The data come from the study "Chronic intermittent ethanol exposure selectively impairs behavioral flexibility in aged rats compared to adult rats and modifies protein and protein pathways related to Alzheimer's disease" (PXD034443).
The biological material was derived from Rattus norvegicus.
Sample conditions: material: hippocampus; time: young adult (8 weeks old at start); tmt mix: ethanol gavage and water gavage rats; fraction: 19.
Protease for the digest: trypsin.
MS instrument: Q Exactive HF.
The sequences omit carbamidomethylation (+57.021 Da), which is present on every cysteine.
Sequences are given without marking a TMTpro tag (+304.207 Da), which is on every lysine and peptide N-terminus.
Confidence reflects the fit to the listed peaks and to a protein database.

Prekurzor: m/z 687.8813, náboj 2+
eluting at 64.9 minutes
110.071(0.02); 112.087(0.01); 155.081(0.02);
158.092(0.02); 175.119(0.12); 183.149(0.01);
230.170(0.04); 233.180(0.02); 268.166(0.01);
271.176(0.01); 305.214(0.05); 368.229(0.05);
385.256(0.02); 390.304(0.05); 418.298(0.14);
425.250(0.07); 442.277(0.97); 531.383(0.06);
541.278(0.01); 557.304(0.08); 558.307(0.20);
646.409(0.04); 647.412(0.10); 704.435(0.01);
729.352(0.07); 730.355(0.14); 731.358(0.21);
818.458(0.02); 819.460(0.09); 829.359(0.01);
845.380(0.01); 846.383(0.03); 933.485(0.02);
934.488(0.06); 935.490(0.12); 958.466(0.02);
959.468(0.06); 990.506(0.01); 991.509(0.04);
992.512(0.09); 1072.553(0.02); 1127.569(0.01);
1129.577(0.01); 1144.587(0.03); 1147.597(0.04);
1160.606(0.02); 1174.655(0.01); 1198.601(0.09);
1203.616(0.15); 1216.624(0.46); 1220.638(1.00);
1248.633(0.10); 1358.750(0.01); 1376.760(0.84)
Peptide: LLDGDDGPLR (confidence 0.99)
PTMs: only the fixed ones
Chemical formula: C53[13C]7H100N14[15N]2O20
Calculated mass: 1373.7475 Da
Backbone bonds with an ion: 7 of 9
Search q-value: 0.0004
Protein match: Copine-6 (Cpne6, A6KH05)
Residues whose order the peaks leave open: G4-D5, P8-L9
Interpreted peaks:
110.071(0.02) <?>; 112.087(0.01) <immonium R-NH3>; 155.081(0.02) <?>;
158.092(0.02) <y1-NH3>; 175.119(0.12) <y1>; 183.149(0.01) <?>;
230.170(0.04) <?>; 233.180(0.02) <?>; 268.166(0.01) <GPL internal>;
271.176(0.01) <y2-NH3>; 305.214(0.05) <tag ion>; 368.229(0.05) <y3-NH3>;
385.256(0.02) <y3>; 390.304(0.05) <a1>; 418.298(0.14) <b1>;
425.250(0.07) <y4-NH3>; 442.277(0.97) <y4>; 531.383(0.06) <b2>;
541.278(0.01) <?>; 557.304(0.08) <y5>; 558.307(0.20) <?>;
646.409(0.04) <b3>; 647.412(0.10) <?>; 704.435(0.01) <?>;
729.352(0.07) <y7>; 730.355(0.14) <?>; 731.358(0.21) <?>;
818.458(0.02) <b5>; 819.460(0.09) <?>; 829.359(0.01) <?>;
845.380(0.01) <?>; 846.383(0.03) <?>; 933.485(0.02) <b6>;
934.488(0.06) <?>; 935.490(0.12) <?>; 958.466(0.02) <?>;
959.468(0.06) <?>; 990.506(0.01) <b7>; 991.509(0.04) <?>;
992.512(0.09) <?>; 1072.553(0.02) <?>; 1127.569(0.01) <?>;
1129.577(0.01) <?>; 1144.587(0.03) <?>; 1147.597(0.04) <?>;
1160.606(0.02) <?>; 1174.655(0.01) <?>; 1198.601(0.09) <?>;
1203.616(0.15) <?>; 1216.624(0.46) <?>; 1220.638(1.00) <?>;
1248.633(0.10) <?>; 1358.750(0.01) <?>; 1376.760(0.84) <?>